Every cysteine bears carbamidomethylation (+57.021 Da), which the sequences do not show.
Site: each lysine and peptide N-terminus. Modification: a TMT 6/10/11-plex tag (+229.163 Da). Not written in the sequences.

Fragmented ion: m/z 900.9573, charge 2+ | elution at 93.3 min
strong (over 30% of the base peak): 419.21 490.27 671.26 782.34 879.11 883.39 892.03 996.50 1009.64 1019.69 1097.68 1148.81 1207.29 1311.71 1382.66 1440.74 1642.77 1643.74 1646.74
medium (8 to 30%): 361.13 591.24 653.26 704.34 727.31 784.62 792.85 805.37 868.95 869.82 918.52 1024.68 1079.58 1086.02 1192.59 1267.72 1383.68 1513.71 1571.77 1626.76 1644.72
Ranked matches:
#1 MEYETLTLGDMIR 99%
Precursor error: -0.0 ppm; Explained intensity: 63%; Bond coverage: 12 of 12; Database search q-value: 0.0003; Measured neutral mass: 1799.900 Da; Cleavage: one end was not made by the enzyme; Order taken from the database: none
Marked peaks:
mz,ion
1382.66,b10
419.21,y3
883.39,b5
782.34,b4
892.03,prec-H2O 2+
1019.69,y9
1311.71,y11
490.27,b2
996.50,b6
1440.74,y12
1097.68,b7
805.37,y7
1192.59,b8-H2O
653.26,b3
361.13,b1
591.24,y5
1079.58,b7-H2O
1626.76,b12
918.52,y8
1383.68,b10 iso1
704.34,y6
1513.71,b11
1267.72,b9

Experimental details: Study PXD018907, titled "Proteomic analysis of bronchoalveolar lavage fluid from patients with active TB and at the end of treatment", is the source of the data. Organism(s): Homo sapiens. Experimental condition: material: bronchoalveolar lavage fluid supernatant; mixed groups: active TB pretreatment and end of treatment in one TMT set; extract: albumin and IgG depleted, C18 StageTip fractionated peptides; fraction: fraction 3. Digestion enzyme: trypsin. The instrument in this experiment was Orbitrap Fusion Lumos; ions were fragmented by CID. Low-resolution MS/MS; allow 0.5 m/z on fragment masses.